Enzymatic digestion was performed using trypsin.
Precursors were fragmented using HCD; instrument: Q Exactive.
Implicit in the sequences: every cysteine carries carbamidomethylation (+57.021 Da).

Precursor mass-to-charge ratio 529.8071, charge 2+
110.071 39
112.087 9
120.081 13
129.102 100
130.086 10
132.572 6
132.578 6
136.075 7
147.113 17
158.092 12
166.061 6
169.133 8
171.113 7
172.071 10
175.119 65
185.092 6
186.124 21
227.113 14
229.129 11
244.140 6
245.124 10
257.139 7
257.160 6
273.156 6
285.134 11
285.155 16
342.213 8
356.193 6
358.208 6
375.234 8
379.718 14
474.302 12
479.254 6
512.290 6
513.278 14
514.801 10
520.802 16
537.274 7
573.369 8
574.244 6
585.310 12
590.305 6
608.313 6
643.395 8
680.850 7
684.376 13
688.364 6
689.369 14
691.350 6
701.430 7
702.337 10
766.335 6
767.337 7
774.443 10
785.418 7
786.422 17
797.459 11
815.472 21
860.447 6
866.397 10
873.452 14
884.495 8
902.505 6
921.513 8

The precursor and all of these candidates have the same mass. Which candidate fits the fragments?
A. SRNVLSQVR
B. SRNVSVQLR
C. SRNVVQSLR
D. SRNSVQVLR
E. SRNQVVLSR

The answer is E.

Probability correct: 99%
Assigned peaks: y1 +R 175.119, y3 +LS 375.234, y4 +V 474.302, y5 +V 573.369, y6 +Q 701.430, y7 +N 815.472, b2 +SR 244.140, b5 +NQV 585.310, b6 +V 684.376, b7 +L 797.459, b8 +S 884.495, y1-17 158.092, y2-17 245.124, y3-17 358.208, y6-18^2+ 342.213, b2-17 227.113, p-18^2+ 520.802, imm R-17 112.087